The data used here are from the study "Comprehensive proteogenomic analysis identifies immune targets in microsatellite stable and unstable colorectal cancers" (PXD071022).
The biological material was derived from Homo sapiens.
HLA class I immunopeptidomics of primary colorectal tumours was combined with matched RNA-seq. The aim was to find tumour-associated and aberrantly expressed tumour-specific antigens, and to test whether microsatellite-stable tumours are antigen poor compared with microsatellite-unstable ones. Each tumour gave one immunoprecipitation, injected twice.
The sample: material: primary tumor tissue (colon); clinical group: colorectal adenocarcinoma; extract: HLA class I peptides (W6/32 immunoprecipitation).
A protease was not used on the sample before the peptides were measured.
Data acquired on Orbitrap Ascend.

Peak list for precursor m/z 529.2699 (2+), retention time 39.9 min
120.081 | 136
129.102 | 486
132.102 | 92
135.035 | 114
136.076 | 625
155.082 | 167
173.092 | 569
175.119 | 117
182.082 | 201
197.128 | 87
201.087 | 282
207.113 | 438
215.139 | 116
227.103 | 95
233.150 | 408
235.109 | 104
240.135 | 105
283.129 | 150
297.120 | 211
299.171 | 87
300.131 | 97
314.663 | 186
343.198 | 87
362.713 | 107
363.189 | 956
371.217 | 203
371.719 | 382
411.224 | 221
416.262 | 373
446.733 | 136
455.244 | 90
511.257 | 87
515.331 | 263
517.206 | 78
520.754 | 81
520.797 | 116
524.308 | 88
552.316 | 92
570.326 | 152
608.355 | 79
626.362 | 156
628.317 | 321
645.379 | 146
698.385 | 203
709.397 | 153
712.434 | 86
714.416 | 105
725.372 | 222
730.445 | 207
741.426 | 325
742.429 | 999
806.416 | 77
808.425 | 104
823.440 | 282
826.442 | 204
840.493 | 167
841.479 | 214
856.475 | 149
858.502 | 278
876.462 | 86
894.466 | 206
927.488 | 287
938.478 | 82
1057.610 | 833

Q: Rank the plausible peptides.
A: YANNAIKTY
Confidence: 0.99

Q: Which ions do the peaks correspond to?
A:
* 182.082 = y1
* 283.129 = y2
* 411.224 = y3
* 524.308 = y4
* 709.397 = y6
* 823.440 = y7
* 894.466 = y8
* 235.109 = b2
* 876.462 = b8
* 806.416 = y7-NH3
* 517.206 = b5-NH3
* 207.113 = a2
* 520.754 = parent-NH3^2
* 136.076 = Imm-Y
Probably mixed in: AEQKLQQTL/2 at m/z 529.80, with y1 132.102, b2 201.087, y2 233.150, b5 570.326, b6 698.385, y6 730.445, b7 826.442, y7 858.502, b8 927.488